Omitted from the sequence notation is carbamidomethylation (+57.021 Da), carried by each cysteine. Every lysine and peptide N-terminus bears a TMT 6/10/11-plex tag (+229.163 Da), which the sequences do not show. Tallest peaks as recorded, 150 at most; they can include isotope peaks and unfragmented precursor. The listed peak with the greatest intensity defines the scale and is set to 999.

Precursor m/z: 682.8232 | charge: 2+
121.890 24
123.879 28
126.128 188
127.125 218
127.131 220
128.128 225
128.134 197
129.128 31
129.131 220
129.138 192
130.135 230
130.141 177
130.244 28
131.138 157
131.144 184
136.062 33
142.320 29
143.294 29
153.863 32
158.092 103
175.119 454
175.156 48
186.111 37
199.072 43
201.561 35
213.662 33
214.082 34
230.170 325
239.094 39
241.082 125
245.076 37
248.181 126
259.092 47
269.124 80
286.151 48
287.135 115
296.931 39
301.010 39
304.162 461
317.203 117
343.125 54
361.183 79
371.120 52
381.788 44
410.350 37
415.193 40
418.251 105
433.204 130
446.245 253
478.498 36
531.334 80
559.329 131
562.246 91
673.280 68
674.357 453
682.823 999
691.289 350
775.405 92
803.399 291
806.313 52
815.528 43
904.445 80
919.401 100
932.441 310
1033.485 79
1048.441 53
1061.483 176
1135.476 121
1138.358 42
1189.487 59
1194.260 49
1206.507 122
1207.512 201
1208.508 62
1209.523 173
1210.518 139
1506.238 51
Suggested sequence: SELDEEEER
P(correct): 0.99
Other possibilities: none
Mods: only the fixed ones | Mass error: +0.9 ppm | Cleavages seen: 8 of 8 | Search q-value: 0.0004
Fragment assignments: reporter ion at 126.128, reporter ion at 127.125, reporter ion at 127.131, reporter ion at 128.128, reporter ion at 128.134, reporter ion at 129.128, reporter ion at 129.131, reporter ion at 129.138, reporter ion at 130.135, reporter ion at 130.141, reporter ion at 131.138, reporter ion at 131.144, y1-NH3 at 158.092, y1 at 175.119, intact tag at 230.170, internal-EE-H2O at 241.082, internal-DE at 245.076, internal-EE at 259.092, y2-H2O at 286.151, y2-NH3 at 287.135, y2 at 304.162, b1 at 317.203, y3-H2O at 415.193, a2 at 418.251, y3 at 433.204, b2 at 446.245, a3 at 531.334, b3 at 559.329, y4 at 562.246, y5-H2O at 673.280, b4 at 674.357, parent++ at 682.823, y5 at 691.289, a5 at 775.405, b5 at 803.399, y6 at 806.313, a6 at 904.445, y7 at 919.401, b6 at 932.441, a7 at 1033.485, y8 at 1048.441, b7 at 1061.483

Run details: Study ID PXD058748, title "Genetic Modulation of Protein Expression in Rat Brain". The material is from Rattus norvegicus. Sample details: material: whole brain. The proteins underwent trypsin digestion. Tandem mass spectra were obtained on Orbitrap Fusion by means of HCD fragmentation.